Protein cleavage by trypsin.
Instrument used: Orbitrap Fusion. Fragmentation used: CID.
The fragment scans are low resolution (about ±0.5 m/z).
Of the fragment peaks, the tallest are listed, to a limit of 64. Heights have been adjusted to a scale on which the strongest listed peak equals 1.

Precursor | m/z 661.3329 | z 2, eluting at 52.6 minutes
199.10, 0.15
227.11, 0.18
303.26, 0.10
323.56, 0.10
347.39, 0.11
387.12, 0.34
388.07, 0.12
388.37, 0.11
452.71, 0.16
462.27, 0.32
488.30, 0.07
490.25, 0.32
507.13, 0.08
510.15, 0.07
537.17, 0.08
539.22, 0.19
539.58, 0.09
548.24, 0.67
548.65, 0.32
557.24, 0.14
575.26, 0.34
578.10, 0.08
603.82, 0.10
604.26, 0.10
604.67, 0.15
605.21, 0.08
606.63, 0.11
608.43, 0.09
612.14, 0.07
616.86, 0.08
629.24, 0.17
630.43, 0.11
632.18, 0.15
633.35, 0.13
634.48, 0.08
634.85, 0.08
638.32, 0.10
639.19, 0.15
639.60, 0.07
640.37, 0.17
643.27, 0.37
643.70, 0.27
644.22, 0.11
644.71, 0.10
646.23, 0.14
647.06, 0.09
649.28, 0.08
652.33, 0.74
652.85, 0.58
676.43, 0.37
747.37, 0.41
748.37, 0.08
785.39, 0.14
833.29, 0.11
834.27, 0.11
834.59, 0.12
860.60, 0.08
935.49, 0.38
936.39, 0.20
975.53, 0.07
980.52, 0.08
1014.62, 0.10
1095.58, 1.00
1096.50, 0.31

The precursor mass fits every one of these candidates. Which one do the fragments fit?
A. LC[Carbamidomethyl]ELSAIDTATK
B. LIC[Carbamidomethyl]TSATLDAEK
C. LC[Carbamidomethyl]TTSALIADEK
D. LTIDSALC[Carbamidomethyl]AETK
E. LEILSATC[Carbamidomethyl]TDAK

B, sequence LIC[Carbamidomethyl]TSATLDAEK.

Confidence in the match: very high
Labelled peaks:
| m/z | ion |
|---|---|
| 462.27 | y4 |
| 676.43 | y6 |
| 747.37 | y7 |
| 834.27 | y8 |
| 935.49 | y9 |
| 1095.58 | y10 |
| 548.24 | y10^2 |
| 227.11 | b2 |
| 387.12 | b3 |
| 488.30 | b4 |
| 646.23 | b6 |
| 860.60 | b8 |
| 975.53 | b9 |
| 199.10 | a2 |
| 557.24 | b5-H2O or y5-H2O |
| 575.26 | y5 or b5 |
| 652.33 | prec-H2O^2 |
| 388.07 | b3 13C |
| 748.37 | y7 13C |
| 936.39 | y9 13C |
| 1096.50 | y10 13C |